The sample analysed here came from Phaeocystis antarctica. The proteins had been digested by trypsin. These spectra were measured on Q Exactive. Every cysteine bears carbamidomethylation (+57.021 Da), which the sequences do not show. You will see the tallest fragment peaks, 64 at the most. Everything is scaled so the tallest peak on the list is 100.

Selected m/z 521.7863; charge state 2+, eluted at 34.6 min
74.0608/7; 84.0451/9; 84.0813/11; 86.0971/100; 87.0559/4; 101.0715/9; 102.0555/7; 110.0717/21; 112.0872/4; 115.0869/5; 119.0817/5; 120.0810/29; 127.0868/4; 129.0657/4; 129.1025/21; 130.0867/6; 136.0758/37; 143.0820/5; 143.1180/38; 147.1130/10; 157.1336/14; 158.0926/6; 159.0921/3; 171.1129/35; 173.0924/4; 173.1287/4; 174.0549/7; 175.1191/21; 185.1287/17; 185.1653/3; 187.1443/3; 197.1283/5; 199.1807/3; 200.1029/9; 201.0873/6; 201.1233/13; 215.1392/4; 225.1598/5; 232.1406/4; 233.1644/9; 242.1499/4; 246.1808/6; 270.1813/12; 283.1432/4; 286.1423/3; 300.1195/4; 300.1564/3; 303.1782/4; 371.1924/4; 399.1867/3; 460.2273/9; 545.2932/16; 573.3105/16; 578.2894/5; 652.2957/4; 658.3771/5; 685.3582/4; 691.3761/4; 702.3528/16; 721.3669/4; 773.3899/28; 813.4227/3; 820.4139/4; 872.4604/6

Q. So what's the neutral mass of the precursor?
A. Using (m/z − 1.00728) × 2, the mass is 1041.558 Da.

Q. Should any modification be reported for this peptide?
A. No, there is none to report.

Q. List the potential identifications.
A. GLVAEINNGR, confident, 99%

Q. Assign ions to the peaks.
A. immonium E-H2O at 84.0451; immonium L/I at 86.0971; immonium N at 87.0559; immonium E at 102.0555; immonium R-NH3 at 112.0872; a2 at 143.1180; y1-NH3 at 158.0926; b2 at 171.1129; AE-CO internal at 173.0924; y1 at 175.1191; AE internal at 201.0873; y2 at 232.1406; b3 at 270.1813; VAE internal at 300.1564; y4 at 460.2273; y5 at 573.3105; y6 at 702.3528; y7 at 773.3899; y8 at 872.4604